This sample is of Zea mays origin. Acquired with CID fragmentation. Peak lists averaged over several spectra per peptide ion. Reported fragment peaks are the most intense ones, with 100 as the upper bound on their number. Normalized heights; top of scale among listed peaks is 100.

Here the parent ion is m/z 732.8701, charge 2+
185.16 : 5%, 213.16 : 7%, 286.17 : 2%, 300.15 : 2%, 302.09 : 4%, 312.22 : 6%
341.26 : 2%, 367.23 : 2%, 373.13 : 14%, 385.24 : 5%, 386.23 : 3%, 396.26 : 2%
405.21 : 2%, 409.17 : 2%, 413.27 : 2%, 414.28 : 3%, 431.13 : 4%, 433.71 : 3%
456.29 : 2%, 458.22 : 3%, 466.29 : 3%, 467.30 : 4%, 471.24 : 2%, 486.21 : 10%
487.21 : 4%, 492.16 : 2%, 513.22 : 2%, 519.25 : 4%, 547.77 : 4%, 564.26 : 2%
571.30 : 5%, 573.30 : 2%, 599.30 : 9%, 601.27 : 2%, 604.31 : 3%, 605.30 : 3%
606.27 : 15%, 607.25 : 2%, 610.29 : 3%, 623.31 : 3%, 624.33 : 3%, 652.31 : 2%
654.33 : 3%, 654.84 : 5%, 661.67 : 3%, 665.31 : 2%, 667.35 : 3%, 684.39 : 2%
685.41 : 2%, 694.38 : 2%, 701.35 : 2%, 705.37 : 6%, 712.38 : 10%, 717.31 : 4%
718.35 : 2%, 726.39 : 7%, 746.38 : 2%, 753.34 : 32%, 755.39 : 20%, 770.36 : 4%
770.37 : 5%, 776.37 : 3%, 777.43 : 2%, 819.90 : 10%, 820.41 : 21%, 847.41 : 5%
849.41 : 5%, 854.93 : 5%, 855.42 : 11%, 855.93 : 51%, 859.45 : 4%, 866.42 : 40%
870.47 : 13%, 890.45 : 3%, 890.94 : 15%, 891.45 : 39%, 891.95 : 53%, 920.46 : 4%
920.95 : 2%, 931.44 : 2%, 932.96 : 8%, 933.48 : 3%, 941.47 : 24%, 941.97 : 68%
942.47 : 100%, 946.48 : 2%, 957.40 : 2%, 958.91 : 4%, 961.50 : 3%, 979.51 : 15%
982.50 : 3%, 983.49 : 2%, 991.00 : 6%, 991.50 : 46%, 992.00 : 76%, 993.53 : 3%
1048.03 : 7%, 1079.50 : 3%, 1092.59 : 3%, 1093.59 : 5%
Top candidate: DEGALLLFSGGETR
Match confidence: 99%
Mods: none; Formula: C63H101N17O23; Monoisotopic mass: 1463.7256 Da; Order taken from the database: D1-G3, E12-R14
Labelled peaks: 302.09: b3+, 373.13: b4+, 405.21: y3+, 433.71: y8++, 458.22: a5+, 486.21: b5+, 487.21: b5+ isotope, 519.25: y5+, 571.30: a6+, 573.30: y11-H2O++, 599.30: b6+, 606.27: y6+, 684.39: a7+, 694.38: b7-H2O+, 712.38: b7+, 753.34: y7+, 849.41: y8-NH3+, 859.45: b8+, 866.42: y8+, 946.48: b9+, 961.50: y9-H2O+, 979.51: y9+, 1092.59: y10+